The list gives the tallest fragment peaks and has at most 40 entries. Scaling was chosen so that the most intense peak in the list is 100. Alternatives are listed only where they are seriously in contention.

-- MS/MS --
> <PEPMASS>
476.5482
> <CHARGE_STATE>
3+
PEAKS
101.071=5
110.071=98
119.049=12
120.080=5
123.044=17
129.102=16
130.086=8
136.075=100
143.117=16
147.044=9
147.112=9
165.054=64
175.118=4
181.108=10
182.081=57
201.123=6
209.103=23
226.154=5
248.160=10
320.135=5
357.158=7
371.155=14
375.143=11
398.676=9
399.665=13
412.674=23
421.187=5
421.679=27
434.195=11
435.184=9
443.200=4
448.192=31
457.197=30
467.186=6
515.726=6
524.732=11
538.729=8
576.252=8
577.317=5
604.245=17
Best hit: HAEEHHTAYAVY
Probability correct: 99%
Monoisotopic mass: 1426.6266 Da
Error: -2.7 ppm
Explained intensity: 62%
Bonds covered: 8 of 11
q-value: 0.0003
From protein: Murinoglobulin-1 (Mug1, Q03626)
Residues: 439-450
Measured neutral mass: 1426.623 Da
Peptide ends: one end was not made by the enzyme
Matched peaks: 182.081 [y1], 209.103 [b2], 467.186 [b4], 604.245 [b5], 371.155 [b6++], 421.679 [b7++], 457.197 [b8++], 538.729 [b9++], 320.135 [b3-H2O], 412.674 [b7-H2O++], 448.192 [b8-H2O++], 181.108 [a2], 576.252 [a5], 110.071 [H immonium], 136.075 [Y immonium]

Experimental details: Organism(s): Rattus norvegicus. Scent marks, urine or clitoral gland extracts diluted in 25 mM ammonium bicarbonate, in-solution trypsin digestion; nanoLC C18 (50 cm) 3-40% acetonitrile gradient, Q Exactive or Q Exactive HF, DDA top-10 HCD, label-free quantification. Experimental condition: method: nanoLC-MS/MS, data-dependent acquisition, label-free. The digesting enzyme was trypsin.